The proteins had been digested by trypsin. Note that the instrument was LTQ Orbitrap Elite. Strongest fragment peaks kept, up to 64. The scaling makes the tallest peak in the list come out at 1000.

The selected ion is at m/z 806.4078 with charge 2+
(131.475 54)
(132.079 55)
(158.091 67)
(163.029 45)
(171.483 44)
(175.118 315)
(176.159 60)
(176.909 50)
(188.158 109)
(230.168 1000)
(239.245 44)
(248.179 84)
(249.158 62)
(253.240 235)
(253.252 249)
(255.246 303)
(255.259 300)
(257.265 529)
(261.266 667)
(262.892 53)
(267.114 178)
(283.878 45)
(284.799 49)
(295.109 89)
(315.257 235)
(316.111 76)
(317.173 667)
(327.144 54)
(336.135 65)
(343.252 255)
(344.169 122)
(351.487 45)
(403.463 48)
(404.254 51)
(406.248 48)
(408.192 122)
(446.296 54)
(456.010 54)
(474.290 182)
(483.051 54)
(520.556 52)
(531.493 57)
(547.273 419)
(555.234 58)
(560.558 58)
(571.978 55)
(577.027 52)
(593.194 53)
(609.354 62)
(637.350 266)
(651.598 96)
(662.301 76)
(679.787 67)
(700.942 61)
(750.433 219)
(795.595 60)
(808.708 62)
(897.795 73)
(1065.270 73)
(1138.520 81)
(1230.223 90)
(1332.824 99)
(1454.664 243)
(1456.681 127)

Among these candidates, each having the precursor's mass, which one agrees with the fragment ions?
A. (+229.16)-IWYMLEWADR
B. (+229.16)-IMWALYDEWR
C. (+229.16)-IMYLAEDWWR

Answer: C

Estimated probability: 99%
Interpreted peaks:
y1-17	158.09
y1	175.12
whole tag	230.17
a1	315.26
int. AED	316.11
b1	343.25
y2-17	344.17
int. MYL	408.19
a2	446.30
b2	474.29
y3	547.27
a3	609.35
b3	637.35
y4	662.30
b4	750.43
y8	1138.52